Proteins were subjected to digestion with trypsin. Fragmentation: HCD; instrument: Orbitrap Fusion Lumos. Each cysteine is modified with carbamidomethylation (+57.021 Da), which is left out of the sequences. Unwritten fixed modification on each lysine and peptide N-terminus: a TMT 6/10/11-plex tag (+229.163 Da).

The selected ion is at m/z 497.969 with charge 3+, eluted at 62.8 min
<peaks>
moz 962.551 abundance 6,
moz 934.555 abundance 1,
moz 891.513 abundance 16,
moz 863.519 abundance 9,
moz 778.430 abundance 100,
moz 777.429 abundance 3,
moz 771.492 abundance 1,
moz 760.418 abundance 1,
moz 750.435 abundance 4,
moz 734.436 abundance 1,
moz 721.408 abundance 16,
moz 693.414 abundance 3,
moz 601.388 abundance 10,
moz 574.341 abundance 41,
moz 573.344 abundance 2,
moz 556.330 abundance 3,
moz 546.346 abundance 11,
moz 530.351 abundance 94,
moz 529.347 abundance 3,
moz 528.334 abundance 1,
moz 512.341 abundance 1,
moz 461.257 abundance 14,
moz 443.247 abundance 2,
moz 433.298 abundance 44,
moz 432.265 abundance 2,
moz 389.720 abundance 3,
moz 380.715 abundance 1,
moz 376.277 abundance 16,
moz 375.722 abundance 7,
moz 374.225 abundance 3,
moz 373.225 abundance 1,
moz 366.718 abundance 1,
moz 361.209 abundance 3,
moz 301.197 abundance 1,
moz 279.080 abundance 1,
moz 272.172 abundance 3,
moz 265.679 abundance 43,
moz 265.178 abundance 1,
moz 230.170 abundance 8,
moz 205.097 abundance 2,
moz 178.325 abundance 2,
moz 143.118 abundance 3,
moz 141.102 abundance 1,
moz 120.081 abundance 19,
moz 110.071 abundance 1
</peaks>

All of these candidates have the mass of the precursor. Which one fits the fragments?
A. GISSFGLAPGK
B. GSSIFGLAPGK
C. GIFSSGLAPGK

Which one? B, GSSIFGLAPGK. How many b and y ions does each candidate match? 12 for A, 14 for B and 11 for C.

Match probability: 99%
Identified fragments:
120.081 → imm F
205.097 → FG internal
230.170 → intact tag
265.679 → y_3++
301.197 → y_4++
374.225 → b_2
376.277 → y_1
433.298 → y_2
443.247 → b_3-H2O
461.257 → b_3
512.341 → y_3-H2O
530.351 → y_3
546.346 → a_4
556.330 → b_4-H2O
574.341 → b_4
601.388 → y_4
693.414 → a_5
721.408 → b_5
750.435 → a_6
760.418 → b_6-H2O
771.492 → y_6
778.430 → b_6
863.519 → a_7
891.513 → b_7
934.555 → a_8
962.551 → b_8